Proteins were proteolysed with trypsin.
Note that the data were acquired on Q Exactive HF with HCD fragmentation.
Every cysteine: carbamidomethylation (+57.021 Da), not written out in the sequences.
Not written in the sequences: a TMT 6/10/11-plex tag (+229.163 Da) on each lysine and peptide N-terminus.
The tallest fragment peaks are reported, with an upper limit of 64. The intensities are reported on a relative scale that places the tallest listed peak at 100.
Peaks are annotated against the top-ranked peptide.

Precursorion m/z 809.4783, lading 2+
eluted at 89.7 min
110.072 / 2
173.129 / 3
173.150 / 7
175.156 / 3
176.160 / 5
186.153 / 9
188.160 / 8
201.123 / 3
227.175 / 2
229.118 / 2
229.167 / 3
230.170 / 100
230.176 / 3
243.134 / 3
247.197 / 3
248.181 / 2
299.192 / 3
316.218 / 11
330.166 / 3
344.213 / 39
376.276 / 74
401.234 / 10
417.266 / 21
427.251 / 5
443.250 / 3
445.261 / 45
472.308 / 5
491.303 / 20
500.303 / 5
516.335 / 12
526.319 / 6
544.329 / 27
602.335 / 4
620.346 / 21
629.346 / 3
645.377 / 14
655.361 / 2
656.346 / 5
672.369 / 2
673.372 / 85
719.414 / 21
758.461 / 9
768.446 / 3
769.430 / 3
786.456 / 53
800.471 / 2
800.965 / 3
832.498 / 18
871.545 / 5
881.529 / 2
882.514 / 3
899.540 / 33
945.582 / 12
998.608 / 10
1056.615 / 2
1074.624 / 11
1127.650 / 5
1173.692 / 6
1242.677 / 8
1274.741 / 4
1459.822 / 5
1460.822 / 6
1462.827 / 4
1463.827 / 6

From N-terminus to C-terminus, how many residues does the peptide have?
Number of residues: 10.

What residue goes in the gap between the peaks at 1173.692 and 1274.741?
The peaks are 101.049 apart, matching threonine (T) with residue mass 101.048.

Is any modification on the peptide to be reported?
No, nothing to report.

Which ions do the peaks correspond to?
173.129	TV-28 internal
201.123	TV internal
227.175	LL internal
229.118	VE internal
230.170	cleaved tag
243.134	EL internal
316.218	a1
330.166	TVE internal
344.213	b1
376.276	y1
417.266	a2
427.251	b2-18
443.250	TVEL internal
445.261	b2
491.303	y2
516.335	a3
526.319	b3-18
544.329	b3
602.335	y3-18
620.346	y3
645.377	a4
655.361	b4-18
656.346	b4-17
673.372	b4
719.414	y4
758.461	a5
768.446	b5-18
769.430	b5-17
786.456	b5
800.471	parent-18^2+
800.965	parent-17^2+
832.498	y5
871.545	a6
881.529	b6-18
882.514	b6-17
899.540	b6
945.582	y6
998.608	b7
1056.615	y7-18
1074.624	y7
1127.650	b8
1173.692	y8
1242.677	b9
1274.741	y9

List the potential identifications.
NTVELLVEDK
Conf.: near certain, 99%

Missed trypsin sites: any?
No site was missed.